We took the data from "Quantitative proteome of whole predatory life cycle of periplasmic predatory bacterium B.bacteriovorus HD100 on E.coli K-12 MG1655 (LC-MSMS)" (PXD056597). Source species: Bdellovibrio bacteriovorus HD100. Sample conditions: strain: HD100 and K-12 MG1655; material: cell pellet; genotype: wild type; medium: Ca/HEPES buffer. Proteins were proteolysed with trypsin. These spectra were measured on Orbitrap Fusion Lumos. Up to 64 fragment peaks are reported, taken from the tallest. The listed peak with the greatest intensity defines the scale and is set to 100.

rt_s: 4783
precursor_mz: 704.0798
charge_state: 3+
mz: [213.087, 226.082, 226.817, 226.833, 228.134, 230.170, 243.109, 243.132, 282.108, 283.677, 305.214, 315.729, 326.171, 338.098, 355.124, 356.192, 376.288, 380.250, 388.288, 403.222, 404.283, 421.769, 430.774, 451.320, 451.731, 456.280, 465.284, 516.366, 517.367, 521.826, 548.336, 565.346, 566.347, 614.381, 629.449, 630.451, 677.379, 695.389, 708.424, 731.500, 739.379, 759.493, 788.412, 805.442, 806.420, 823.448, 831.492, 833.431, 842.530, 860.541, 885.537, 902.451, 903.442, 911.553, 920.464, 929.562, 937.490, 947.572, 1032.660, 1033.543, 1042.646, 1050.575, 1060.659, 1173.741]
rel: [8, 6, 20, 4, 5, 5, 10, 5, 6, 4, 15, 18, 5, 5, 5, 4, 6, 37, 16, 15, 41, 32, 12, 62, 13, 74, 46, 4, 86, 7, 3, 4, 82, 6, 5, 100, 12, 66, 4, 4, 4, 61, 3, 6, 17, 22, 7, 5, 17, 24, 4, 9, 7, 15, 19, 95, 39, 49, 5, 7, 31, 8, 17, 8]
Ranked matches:
  [TMTpro]-VIIETSLLNQEDK[TMTpro] [99%]
Monoisotopic mass: 2109.2178 Da
Cleavages seen: 12 of 12
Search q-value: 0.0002
Protein match: Deoxyribose-phosphate aldolase (deoC, Q6MGR8)
Protein positions: 123-135
Protein's organism: Bdellovibrio bacteriovorus
Precursor neutral mass: 2109.218 Da
Order not shown by the fragments: none
Peak identities: internal LN at 228.134; internal NQ at 243.109; internal IE at 243.132; y2++ at 283.677; whole tag at 305.214; internal LNQ at 356.192; a1 at 376.288; y4-H2O++ at 403.222; b1 at 404.283; y1 at 451.320; b2 at 517.367; y2-H2O at 548.336; y2 at 566.347; b3 at 630.451; y3-H2O at 677.379; y3 at 695.389; a4 at 731.500; b4 at 759.493; y4-H2O at 805.442; y4-NH3 at 806.420; y4 at 823.448; b5-H2O at 842.530; b5 at 860.541; y5-NH3 at 920.464; b6-H2O at 929.562; y5 at 937.490; b6 at 947.572; a7 at 1032.660; y6-NH3 at 1033.543; b7-H2O at 1042.646; y6 at 1050.575; b7 at 1060.659; b8 at 1173.741